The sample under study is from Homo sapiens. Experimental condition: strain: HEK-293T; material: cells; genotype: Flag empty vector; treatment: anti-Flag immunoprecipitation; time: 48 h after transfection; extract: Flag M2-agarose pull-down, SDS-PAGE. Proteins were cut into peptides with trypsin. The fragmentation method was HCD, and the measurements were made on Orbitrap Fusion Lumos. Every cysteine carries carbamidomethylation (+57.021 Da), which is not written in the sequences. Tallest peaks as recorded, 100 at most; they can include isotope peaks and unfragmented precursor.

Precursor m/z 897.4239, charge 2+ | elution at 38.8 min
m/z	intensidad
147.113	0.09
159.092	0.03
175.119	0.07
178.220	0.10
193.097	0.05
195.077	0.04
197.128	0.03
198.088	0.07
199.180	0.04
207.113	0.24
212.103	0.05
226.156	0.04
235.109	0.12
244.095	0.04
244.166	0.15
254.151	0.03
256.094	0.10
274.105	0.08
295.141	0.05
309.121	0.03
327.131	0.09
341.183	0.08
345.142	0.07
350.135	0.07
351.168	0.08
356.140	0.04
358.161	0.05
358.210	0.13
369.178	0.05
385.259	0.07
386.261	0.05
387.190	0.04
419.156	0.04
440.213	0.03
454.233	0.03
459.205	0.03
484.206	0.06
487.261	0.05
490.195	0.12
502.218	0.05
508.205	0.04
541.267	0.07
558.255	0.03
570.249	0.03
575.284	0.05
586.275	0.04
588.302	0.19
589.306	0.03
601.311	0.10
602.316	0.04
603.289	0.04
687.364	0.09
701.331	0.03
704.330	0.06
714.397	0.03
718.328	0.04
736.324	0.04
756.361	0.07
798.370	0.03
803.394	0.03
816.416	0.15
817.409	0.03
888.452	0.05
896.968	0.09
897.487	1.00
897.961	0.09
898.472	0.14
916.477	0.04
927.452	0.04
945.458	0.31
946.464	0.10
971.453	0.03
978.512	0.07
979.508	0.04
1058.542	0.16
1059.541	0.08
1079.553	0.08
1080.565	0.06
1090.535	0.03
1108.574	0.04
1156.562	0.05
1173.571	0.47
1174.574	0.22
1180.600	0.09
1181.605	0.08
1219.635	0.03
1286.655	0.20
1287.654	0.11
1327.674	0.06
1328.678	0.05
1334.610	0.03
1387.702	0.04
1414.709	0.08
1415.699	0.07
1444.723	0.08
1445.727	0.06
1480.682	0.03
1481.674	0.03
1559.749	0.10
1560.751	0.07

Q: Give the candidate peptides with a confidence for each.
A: YADGTIDIEEVTENPK
How sure: almost certain, 99%

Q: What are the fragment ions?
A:
  147.113 y(1)
  207.113 a(2)
  212.103 int. NP
  226.156 y(2)-H2O
  235.109 b(2)
  244.095 int. EN
  244.166 y(2)
  256.094 int. DGT-H2O
  274.105 int. DGT
  327.131 int. TEN-H2O
  341.183 y(3)-NH3
  345.142 int. TEN
  350.135 b(3)
  358.161 int. DIE
  358.210 y(3)
  387.190 int. DGTI
  490.195 b(5)-H2O
  508.205 b(5)
  588.302 y(5)
  589.306 y(5) isotope
  687.364 y(6)
  736.324 b(7)
  816.416 y(7)
  927.452 y(8)-H2O
  945.458 y(8)
  946.464 y(8) isotope
  1058.542 y(9)
  1059.541 y(9) isotope
  1173.571 y(10)
  1174.574 y(10) isotope
  1286.655 y(11)
  1287.654 y(11) isotope
  1387.702 y(12)
  1444.723 y(13)
  1445.727 y(13) isotope
  1559.749 y(14)
  1560.751 y(14) isotope

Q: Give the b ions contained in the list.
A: b2, b3, b5 and b7.

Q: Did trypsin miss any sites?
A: No, none.